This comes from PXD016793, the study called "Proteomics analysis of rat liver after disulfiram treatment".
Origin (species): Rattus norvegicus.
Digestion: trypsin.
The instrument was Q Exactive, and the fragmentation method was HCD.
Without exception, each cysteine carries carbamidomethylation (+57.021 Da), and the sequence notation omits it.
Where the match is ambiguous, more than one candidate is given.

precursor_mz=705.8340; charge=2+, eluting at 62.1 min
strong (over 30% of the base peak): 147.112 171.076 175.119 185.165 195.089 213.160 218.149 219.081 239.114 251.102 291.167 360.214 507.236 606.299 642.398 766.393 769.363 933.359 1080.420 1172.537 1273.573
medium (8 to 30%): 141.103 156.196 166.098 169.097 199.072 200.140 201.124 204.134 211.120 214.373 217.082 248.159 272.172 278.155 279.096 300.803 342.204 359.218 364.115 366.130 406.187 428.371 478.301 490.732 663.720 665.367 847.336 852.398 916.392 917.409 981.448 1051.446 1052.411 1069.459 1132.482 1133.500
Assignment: HTSEDEAYFIAK 99%
Elemental formula: C63H91N15O22
Mass error: +5.1 ppm
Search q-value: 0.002
Source protein: FERM, ARHGEF and pleckstrin domain-containing protein 2 (Farp2, D3ZFK8)
Position in protein: 532-543
Organism: Rattus norvegicus
Neutral mass: 1409.653 Da
Peak identities: 147.112 = y1; 218.149 = y2; 478.301 = y4; 1172.537 = y10; 1273.573 = y11; 239.114 = b2; 933.359 = b8; 1080.420 = b9; 200.140 = y2-H2O; 201.124 = y2-NH3; 211.120 = a2